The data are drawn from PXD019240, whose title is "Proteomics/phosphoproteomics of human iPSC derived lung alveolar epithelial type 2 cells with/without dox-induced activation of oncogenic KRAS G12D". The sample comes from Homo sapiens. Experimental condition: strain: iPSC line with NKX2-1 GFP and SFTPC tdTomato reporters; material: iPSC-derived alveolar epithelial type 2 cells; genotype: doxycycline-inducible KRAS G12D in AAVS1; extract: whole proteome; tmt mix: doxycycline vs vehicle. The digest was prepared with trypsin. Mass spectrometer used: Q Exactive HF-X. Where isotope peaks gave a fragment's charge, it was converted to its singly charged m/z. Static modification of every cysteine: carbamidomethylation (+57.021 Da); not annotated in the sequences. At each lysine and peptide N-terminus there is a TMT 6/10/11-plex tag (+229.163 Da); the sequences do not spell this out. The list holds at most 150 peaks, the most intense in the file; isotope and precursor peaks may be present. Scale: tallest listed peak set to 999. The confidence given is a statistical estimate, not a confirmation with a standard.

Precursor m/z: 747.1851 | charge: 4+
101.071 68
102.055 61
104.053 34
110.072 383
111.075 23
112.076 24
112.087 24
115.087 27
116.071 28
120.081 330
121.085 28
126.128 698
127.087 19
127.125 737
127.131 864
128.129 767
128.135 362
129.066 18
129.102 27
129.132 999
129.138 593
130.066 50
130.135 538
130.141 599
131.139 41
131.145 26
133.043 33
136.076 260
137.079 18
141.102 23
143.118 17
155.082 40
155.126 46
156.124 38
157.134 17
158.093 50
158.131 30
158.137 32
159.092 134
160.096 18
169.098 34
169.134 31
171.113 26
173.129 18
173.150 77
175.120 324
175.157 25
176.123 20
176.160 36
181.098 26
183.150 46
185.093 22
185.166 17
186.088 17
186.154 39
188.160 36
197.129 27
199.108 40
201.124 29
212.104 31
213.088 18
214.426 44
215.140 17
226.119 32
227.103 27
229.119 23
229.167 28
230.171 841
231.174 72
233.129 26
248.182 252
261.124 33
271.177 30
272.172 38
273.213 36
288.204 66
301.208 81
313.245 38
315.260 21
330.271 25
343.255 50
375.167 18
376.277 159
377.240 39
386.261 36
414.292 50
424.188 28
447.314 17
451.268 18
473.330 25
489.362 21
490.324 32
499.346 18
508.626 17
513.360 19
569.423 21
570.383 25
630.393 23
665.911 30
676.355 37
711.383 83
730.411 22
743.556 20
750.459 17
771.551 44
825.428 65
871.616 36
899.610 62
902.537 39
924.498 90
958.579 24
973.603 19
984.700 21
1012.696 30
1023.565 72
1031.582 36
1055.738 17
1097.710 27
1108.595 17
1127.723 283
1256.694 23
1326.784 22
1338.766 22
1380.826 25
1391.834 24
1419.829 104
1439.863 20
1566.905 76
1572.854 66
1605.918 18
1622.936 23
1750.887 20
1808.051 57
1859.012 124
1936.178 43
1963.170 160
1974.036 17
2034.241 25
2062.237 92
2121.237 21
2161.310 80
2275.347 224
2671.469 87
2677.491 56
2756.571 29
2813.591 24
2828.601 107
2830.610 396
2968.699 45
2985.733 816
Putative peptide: AIKQLDYEWKVVNPYYLR (99%)
Chemical formula: C134[13C]12H224N29[15N]3O34; Theoretical neutral mass: 2984.7096 Da; Precursor mass error: +0.6 ppm; Matched intensity: 72%; Bonds covered: 15 of 17; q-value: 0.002; Source protein: 5'-AMP-activated protein kinase catalytic subunit alpha-1 (PRKAA1, Q13131); Position in protein: 427-444; Species: Homo sapiens; Observed mass: 2984.711 Da
Identified fragments: Imm-Q = 101.07 | Imm-E = 102.06 | Imm-R-NH3 = 112.09 | reporter ion = 126.13 | reporter ion = 127.13 | reporter ion = 127.13 | reporter ion = 128.13 | reporter ion = 128.14 | reporter ion = 129.13 | reporter ion = 129.14 | reporter ion = 130.14 | reporter ion = 130.14 | reporter ion = 131.14 | reporter ion = 131.15 | Imm-Y = 136.08 | Imm-Y 13C = 137.08 | y1-NH3 = 158.09 | Imm-W = 159.09 | Imm-W 13C = 160.10 | y1 = 175.12 | y1 13C = 176.12 | whole tag = 230.17 | whole tag 13C = 231.17 | y2-NH3 = 271.18 | a1 = 273.21 | y2 = 288.20 | b1 = 301.21 | internal-NPY = 375.17 | b2 = 414.29 | internal-PYY = 424.19 | y3 = 451.27 | y5 = 711.38 | a3 = 743.56 | b3 = 771.55 | y6 = 825.43 | a4 = 871.62 | b4 = 899.61 | y7 = 924.50 | a5 = 984.70 | b5 = 1012.70 | y8 = 1023.57 | b6 = 1127.72 | y9 = 1380.83 | a8 = 1391.83 | b8 = 1419.83 | y10 = 1566.91 | b9 = 1605.92 | y12 = 1859.01 | b10 = 1963.17 | y13 = 1974.04 | a11 = 2034.24 | b11 = 2062.24 | b12 = 2161.31 | b13 = 2275.35 | parent = 2985.73